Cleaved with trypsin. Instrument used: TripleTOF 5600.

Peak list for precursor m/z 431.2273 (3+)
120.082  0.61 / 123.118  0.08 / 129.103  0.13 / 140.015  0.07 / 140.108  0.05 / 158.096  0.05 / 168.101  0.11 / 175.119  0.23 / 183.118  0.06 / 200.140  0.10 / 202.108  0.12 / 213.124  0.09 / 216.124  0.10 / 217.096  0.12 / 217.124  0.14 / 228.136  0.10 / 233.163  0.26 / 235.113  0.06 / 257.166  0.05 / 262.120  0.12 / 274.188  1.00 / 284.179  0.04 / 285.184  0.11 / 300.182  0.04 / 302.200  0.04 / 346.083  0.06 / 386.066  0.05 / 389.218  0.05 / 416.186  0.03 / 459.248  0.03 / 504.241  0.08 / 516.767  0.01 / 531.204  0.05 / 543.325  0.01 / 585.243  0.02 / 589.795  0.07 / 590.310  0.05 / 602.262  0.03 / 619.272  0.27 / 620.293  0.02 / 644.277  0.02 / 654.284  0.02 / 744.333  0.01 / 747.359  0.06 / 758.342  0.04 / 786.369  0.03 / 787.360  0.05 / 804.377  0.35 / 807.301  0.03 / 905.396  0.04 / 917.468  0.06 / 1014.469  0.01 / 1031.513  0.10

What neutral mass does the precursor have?
That works out to 1290.660 Da: (m/z − 1.00728) × 3.

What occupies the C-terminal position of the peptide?
Arginine (R).

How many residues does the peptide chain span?
It has 11 residues.

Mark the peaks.
ion	m/z
y1	175.119
y2	274.188
y3	389.218
y4	504.241
y5	619.272
y6	747.359
y7	804.377
y8	917.468
y9	1031.513
y10²⁺	589.795
y7-H2O	786.369
y7-NH3	787.360
a2	233.163
int(NL-CO)	200.140
int(NL)	228.136
int(FN)	262.120
Imm-F	120.082

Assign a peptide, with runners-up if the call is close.
LFNLGKDDDVR
Confidence: very high
Not ruled out: none

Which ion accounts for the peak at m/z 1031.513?
That peak, m/z 1031.513, is y9: the last 9 residues (NLGKDDDVR), charge 1+.

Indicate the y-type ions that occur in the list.
y1, y2, y3, y4, y5, y6, y7, y8, y9 and y10.

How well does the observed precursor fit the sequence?
The theoretical m/z is 431.2262, which gives an error of +2.5 ppm.

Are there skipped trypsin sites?
1 altogether: after K6.